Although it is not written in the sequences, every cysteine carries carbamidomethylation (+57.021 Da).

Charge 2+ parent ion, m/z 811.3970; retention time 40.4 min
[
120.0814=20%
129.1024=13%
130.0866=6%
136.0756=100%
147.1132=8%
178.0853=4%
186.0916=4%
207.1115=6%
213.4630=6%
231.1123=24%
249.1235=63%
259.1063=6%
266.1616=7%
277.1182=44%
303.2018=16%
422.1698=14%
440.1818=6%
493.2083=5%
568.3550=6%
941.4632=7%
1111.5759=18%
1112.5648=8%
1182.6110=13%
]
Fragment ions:
147.11 y1 +K
303.20 y3 +GV
568.36 y5 +HK
941.46 y8 +DEE
1111.58 y10 +GL
1182.61 y11 +A
277.12 b2 +EF
440.18 b3 +Y
129.10 y1-H2O
130.09 y1-NH3
259.11 b2-H2O
422.17 b3-H2O
493.21 b4-H2O
249.12 a2
266.16 int(HK)
120.08 F immonium
136.08 Y immonium
Peptide call: EFYAGLDEEHKGVK (prob. 0.99)
Modifications: none; Formula: C73H108N18O24; Precursor mass error: +0.7 ppm; Share of listed intensity explained: 87%; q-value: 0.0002; Residues whose order the peaks leave open: E1-F2, G5-L6, D7-E9, H10-K11, G12-V13

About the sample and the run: Sample origin: Microbacterium sp. LEw-1055. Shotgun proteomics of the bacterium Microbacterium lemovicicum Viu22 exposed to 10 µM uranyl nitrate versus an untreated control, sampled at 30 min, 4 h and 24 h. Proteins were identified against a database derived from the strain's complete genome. Experimental condition: strain: Viu22. Enzyme: trypsin. MS/MS acquired on Q Exactive HF.